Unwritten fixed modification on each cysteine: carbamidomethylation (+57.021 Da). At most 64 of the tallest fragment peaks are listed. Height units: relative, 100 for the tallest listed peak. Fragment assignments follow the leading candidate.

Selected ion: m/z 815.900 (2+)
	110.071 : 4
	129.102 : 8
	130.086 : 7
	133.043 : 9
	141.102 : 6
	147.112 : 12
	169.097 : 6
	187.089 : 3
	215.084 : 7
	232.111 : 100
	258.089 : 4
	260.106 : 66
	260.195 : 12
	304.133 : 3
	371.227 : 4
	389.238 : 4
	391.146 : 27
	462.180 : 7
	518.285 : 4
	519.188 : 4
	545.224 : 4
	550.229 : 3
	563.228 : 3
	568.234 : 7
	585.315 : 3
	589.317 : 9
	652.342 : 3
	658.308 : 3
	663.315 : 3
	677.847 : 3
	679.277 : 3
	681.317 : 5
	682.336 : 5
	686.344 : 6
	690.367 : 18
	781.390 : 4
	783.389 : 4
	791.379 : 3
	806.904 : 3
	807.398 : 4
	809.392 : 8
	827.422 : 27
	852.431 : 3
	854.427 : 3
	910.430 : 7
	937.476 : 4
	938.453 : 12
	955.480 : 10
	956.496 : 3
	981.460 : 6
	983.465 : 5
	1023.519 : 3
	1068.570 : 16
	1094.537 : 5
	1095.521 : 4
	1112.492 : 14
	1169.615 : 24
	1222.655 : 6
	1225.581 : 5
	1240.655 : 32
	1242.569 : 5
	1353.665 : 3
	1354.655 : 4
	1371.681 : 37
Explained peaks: 232.111: a2, 260.106: b2, 1371.681: y12, 1240.655: y11, 391.146: b3, 827.422: y7, 1169.615: y10, 690.367: y6, 1068.570: y9, 147.112: y1, 260.195: y2, 938.453: y8-NH3, 955.480: y8, 133.043: a1, 589.317: y5, 129.102: y1-H2O, 130.086: y1-NH3, 462.180: b4, 1222.655: y11-H2O, 686.344: y12++, 1242.569: b11, 807.398: parent-NH3++, 1354.655: y12-NH3, 110.071: Imm-H, 518.285: y4, 937.476: y8-H2O, 545.224: b5-H2O, 389.238: y3, 371.227: y3-H2O, 1095.521: b10-H2O, 304.133: internal MAT, 1353.665: y12-H2O, 658.308: b6-H2O, 585.315: y10++, 677.847: y12-NH3++, 563.228: b5, 806.904: parent-H2O++
Best hit: CVMATLQHTAEEIK [99%]
Mods: only the fixed ones
Formula: C68H115N19O23S2
Calculated mass: 1629.7855 Da
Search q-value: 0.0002
Precursor neutral mass: 1629.785 Da

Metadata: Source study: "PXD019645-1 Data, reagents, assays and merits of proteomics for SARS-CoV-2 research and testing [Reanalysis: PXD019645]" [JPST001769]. Cleavage enzyme: trypsin. Mass spectrometer: Orbitrap Fusion Lumos.